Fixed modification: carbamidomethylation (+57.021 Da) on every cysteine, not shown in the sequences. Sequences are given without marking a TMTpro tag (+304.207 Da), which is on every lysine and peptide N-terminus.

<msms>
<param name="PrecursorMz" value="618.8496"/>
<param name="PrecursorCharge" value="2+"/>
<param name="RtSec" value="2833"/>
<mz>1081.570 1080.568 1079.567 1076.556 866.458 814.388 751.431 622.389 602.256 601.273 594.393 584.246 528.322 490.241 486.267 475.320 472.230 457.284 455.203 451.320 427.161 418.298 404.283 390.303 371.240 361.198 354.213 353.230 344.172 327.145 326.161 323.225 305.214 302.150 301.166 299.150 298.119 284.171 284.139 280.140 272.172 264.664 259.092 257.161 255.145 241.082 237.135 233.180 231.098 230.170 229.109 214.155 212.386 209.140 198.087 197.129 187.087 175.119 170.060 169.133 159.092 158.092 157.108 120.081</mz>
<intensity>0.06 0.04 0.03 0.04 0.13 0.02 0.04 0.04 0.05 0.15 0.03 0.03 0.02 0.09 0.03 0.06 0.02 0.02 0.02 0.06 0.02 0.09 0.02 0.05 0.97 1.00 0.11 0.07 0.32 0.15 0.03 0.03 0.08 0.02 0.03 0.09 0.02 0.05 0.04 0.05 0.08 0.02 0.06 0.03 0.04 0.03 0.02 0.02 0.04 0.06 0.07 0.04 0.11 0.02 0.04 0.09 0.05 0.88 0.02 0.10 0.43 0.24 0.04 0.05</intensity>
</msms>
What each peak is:
- immonium F, 120.081
- y1-H2O, 157.108
- y1-NH3, 158.092
- int PV-CO, 169.133
- y1, 175.119
- int PV, 197.129
- y2-NH3, 257.161
- y5-H2O^2+, 299.150
- cleaved tag, 305.214
- y3-H2O, 353.230
- y3-NH3, 354.213
- y3, 371.240
- a1, 390.303
- b1, 418.298
- b2, 475.320
- y4, 486.267
- a3, 594.393
- b3, 622.389
- b4, 751.431
- b5, 866.458
Leading candidate: LGFEDPVR, probability 0.99
Modifications: only the fixed ones
Molecular formula: C50[13C]7H90N12[15N]2O16
Monoisotopic mass: 1235.6835 Da
Precursor error: +0.9 ppm
Matched intensity: 47%
Bonds covered: 6 of 7
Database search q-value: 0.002
Organism: Rattus norvegicus
Neutral mass: 1235.685 Da
Stretches of unproven order: P6-V7

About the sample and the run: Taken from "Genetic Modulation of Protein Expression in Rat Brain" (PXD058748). Species of origin: Rattus norvegicus. Experimental condition: material: whole brain. Protease used: trypsin. Fragmentation by HCD; spectra measured on Orbitrap Fusion.